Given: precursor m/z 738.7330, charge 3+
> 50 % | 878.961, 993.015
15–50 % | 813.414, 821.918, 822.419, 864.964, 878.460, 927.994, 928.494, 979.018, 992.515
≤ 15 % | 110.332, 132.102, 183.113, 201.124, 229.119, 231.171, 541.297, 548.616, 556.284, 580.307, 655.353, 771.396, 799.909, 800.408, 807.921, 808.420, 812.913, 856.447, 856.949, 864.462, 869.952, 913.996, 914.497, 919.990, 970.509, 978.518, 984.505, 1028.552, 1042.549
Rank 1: RAQEAVVNGRPFSETLVEVL (prob. 90%)
Theoretical neutral mass: 2213.1804 Da | Mass error: -1.5 ppm | Explained intensity: 75% | Observed mass: 2213.177 Da
Interpreted peaks: b18^2 M+1 at 993.02 | b16^2 M+1 at 878.96 | b18^2 at 992.52 | b16^2 at 878.46 | b15^2 M+1 at 822.42 | b17^2 M+1 at 928.49 | b15^2 at 821.92 | b17^2 at 927.99 | b15-H2O^2 M+1 at 813.41 | b15-H2O^2 at 812.91 | b14^2 at 771.40 | y2 at 231.17 | b6 at 655.35 | y1 at 132.10 | b10^2 at 541.30 | b16-NH3^2 at 869.95 | b5 at 556.28

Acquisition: The sample analysed here came from Arabidopsis thaliana. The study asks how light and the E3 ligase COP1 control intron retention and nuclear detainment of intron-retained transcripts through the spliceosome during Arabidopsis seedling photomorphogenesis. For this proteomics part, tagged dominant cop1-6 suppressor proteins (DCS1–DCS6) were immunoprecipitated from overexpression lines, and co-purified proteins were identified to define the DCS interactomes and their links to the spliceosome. Sample details: genotype: DCS1 overexpression (YFP tag); treatment: immunoprecipitation bait DCS1 (YFP tag). Digestion enzyme: trypsin. Recorded with HCD fragmentation (instrument: Orbitrap Fusion).